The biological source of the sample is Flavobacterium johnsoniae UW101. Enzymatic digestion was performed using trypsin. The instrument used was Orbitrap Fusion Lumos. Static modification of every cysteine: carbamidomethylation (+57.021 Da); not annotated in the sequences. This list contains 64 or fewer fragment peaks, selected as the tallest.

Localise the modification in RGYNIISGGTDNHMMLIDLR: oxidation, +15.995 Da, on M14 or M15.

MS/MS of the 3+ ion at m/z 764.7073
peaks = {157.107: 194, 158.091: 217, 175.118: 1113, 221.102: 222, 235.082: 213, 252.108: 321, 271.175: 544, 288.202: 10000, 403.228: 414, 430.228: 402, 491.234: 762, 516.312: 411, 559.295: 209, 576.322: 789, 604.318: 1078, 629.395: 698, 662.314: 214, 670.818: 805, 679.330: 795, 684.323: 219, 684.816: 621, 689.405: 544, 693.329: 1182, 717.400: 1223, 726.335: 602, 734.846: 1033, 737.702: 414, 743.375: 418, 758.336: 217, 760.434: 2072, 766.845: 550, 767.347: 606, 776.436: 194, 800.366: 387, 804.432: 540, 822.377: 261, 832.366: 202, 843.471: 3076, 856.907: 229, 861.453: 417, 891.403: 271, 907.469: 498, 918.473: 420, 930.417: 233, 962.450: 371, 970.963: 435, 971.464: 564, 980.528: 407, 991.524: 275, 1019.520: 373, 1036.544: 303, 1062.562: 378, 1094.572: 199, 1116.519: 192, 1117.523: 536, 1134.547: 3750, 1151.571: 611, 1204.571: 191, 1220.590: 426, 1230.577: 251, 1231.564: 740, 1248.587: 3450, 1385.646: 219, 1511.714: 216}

Placement on M14 fits y6 at 760.434 and b14²⁺ at 766.845; placement on M15 does not. The site of modification is M14; the peptide is RGYNIISGGTDNHM(ox)MLIDLR.

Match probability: 0.98
Peak annotations: 157.107 y1-H2O, 158.091 y1-NH3, 175.118 y1, 252.108 int. NH, 271.175 y2-NH3, 288.202 y2, 403.228 y3, 491.234 b4, 516.312 y4, 576.322 a5, 604.318 b5, 629.395 y5, 684.323 b13-H2O²⁺, 684.816 b13-NH3²⁺, 689.405 a6, 693.329 b13²⁺, 717.400 b6, 743.375 precursor-CH4SO³⁺, 758.336 b14-NH3²⁺, 760.434 y6, 766.845 b14²⁺, 767.347 b14²⁺ isotope, 776.436 a7, 804.432 b7, 832.366 b15²⁺, 843.471 y7-CH4SO, 861.453 b8, 907.469 y7, 918.473 b9, 980.528 y8-CH4SO, 991.524 a10, 1019.520 b10, 1094.572 y9-CH4SO, 1117.523 b11-NH3, 1134.547 b11, 1220.590 a12, 1230.577 b12-H2O, 1231.564 b12-NH3, 1248.587 b12, 1385.646 b13, 1511.714 y14-CH4SO